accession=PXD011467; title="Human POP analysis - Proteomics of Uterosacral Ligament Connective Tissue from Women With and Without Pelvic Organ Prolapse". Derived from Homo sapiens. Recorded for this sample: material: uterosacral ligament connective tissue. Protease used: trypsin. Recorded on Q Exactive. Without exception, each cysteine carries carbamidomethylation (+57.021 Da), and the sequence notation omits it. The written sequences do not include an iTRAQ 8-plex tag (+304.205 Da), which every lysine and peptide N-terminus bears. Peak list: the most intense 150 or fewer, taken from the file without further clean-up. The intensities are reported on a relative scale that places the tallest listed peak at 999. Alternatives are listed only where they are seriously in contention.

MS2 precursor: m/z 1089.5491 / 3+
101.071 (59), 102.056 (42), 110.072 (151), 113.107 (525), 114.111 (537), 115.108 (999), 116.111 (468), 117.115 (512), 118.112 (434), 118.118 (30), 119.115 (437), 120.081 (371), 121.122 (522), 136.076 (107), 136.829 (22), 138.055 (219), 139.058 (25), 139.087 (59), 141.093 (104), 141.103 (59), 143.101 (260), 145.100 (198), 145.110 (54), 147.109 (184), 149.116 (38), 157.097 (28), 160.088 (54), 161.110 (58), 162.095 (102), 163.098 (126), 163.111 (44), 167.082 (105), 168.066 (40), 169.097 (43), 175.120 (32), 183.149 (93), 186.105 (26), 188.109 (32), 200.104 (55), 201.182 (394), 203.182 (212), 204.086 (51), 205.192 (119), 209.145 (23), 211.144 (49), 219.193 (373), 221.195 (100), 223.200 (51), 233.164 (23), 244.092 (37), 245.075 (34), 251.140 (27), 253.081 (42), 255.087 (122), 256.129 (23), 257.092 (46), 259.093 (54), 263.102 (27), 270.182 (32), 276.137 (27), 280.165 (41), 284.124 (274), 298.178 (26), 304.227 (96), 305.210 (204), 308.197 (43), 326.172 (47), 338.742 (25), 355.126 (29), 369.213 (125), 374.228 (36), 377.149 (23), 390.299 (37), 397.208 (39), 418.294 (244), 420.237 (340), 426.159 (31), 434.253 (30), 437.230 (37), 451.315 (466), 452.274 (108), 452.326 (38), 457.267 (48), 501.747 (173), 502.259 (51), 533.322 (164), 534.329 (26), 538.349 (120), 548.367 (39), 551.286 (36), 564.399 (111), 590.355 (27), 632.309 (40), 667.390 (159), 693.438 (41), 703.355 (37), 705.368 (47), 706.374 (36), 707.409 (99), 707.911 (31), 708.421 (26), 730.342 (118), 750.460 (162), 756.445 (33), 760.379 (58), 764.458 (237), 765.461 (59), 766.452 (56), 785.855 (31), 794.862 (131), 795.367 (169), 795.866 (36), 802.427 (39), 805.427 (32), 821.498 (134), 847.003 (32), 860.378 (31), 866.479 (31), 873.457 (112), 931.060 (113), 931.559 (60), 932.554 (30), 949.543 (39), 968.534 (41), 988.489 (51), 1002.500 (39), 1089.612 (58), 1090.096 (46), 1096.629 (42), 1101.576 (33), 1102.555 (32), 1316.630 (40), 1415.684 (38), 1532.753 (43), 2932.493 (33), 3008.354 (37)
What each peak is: y(1) +K (451.315); y(2) +L (564.399); y(3) +E (693.438); y(4) +G (750.460); y(5) +A (821.498); y(6) +Q (949.543); y(7) +F (1096.629); b(1) +D (420.237); b(3) +PD (632.309); b(4) +A (703.355); b(5) +G (760.379); b(6) +I (873.457); b(7) +D (988.489); b(10) +EAQ (1316.630); b(11) +V (1415.684); imm. Q (101.071); imm. E (102.056); cleaved tag (305.210); reporter (113.107); reporter (114.111); reporter (115.108); reporter (116.111); reporter (117.115); reporter (118.112); reporter (118.118); reporter (119.115); reporter (121.122)
Suggested sequence: DPDAGIDEAQVEQDAQALFQAGELK [high, 90%]
PTMs: only the fixed ones
Elemental formula: C127[13C]14H224N36[15N]2O50
Calculated mass: 3265.6564 Da
Precursor mass error: -9.5 ppm
Explained intensity: 43%
Bond coverage: 15 of 24
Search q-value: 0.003
Residues the ladder does not order: P2-D3, E8-Q10, E12-L18